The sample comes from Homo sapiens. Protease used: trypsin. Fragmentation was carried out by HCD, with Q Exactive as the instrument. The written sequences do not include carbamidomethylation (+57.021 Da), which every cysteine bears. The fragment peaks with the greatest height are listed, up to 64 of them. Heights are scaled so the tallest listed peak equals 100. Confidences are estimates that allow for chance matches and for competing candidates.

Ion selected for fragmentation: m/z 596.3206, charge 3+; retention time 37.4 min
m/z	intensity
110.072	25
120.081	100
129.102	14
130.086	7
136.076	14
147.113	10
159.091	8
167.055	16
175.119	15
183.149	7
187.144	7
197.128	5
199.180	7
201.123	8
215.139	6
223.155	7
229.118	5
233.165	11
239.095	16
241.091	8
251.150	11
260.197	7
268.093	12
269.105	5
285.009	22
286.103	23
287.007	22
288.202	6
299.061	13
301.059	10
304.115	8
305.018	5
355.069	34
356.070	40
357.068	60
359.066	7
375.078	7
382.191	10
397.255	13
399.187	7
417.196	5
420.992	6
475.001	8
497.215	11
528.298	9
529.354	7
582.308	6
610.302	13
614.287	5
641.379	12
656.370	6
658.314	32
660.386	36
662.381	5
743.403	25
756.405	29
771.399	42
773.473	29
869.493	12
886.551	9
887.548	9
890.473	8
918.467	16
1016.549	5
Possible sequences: {"DLRDTGIFLDLMHLK": "high"}
Modifications: none
Elemental formula: C80H131N21O23S
Precursor error: -2.7 ppm
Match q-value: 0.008
From protein: X-ray repair cross-complementing protein 6 (XRCC6, P12956)
Protein positions: 192-206
Organism: Homo sapiens
Precursor neutral mass: 1785.940 Da
Specificity: one end was not made by the enzyme
Marked peaks: 120.081 (immonium F) | 771.399 (b7) | 658.314 (b6) | 756.405 (y6) | 743.403 (a7) | 110.072 (immonium H) | 918.467 (b8) | 129.102 (y1-H2O) | 397.255 (y3) | 641.379 (y5) | 869.493 (y7) | 497.215 (int(DLMH)) | 147.113 (y1) | 382.191 (int(LMH)) | 528.298 (y4) | 890.473 (a8) | 201.123 (a2) | 130.086 (y1-NH3) | 260.197 (y2) | 229.118 (b2) | 1016.549 (y8)